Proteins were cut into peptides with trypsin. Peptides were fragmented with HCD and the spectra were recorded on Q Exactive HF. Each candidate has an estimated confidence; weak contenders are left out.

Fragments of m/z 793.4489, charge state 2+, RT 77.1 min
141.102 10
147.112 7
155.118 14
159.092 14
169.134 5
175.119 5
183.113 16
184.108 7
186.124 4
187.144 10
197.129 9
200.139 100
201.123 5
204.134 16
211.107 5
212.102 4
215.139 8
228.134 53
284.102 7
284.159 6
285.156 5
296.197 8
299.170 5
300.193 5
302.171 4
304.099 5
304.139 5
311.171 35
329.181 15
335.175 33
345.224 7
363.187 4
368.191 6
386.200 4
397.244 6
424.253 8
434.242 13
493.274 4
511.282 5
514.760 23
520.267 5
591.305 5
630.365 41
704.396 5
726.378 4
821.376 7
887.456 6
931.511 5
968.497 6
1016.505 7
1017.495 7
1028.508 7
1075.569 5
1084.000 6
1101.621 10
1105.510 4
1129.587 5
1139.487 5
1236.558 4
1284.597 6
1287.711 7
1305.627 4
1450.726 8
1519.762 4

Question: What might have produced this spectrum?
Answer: NLASVGLNLIASGGTAK, confident

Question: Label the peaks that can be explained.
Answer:
y1	147.112
y6	520.267
y7	591.305
y8	704.396
y10	931.511
y12	1101.621
y14	1287.711
b2	228.134
b3	299.170
b4	386.200
y2-17	201.123
y3-17	302.171
b2-17	211.107
b4-18	368.191
a2	200.139
internal-GLN	285.156
internal-IASG	329.181

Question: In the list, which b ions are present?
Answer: b2, b3 and b4.

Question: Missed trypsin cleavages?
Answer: No missed sites.

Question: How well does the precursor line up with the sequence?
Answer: The theoretical value, m/z 793.4490, yields a relative error of -0.2 ppm.